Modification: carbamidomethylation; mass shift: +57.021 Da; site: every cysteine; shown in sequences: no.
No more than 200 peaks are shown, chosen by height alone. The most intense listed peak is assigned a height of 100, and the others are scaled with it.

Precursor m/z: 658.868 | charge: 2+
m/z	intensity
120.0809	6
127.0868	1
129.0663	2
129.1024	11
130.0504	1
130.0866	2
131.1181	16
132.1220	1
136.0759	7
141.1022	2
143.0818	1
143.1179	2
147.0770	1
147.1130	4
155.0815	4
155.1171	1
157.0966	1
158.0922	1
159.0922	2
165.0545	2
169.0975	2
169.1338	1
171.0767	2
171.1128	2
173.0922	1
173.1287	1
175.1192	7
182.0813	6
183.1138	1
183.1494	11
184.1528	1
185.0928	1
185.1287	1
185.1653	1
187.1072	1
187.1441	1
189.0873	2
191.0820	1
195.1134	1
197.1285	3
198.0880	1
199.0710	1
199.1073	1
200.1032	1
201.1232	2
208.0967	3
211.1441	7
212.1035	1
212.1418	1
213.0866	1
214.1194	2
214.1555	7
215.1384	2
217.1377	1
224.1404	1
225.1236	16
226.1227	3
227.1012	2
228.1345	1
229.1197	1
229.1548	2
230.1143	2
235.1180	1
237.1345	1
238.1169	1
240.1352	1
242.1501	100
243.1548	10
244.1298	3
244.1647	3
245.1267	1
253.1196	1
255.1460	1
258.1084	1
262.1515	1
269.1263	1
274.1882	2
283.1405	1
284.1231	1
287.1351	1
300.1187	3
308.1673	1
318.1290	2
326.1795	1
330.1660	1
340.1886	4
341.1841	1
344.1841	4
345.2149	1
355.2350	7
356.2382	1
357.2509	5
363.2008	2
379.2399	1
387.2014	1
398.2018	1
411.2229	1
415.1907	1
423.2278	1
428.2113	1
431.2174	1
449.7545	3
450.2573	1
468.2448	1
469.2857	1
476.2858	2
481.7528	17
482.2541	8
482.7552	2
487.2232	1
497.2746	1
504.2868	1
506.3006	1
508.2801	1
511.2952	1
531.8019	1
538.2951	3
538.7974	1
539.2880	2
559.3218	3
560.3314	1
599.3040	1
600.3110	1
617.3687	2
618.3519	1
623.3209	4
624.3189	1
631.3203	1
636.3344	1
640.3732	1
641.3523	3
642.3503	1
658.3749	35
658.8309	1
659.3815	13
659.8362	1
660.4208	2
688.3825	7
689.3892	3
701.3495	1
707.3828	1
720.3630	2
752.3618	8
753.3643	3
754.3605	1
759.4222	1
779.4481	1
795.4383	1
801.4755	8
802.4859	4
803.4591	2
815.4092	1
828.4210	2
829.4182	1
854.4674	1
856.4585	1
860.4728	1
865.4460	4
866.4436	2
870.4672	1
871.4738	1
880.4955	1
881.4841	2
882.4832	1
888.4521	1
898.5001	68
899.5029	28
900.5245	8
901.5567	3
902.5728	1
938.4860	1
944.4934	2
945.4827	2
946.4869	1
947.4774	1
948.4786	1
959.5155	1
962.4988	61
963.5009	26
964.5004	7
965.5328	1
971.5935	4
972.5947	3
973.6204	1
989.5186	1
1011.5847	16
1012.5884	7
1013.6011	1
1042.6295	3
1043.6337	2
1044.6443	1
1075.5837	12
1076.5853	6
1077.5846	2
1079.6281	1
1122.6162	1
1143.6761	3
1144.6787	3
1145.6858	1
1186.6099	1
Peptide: unidentified

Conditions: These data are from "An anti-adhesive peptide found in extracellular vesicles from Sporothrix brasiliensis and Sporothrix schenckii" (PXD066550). Taxon: Sporothrix sp. Digested with trypsin. Which instrument and fragmentation? Orbitrap Exploris 480 and HCD.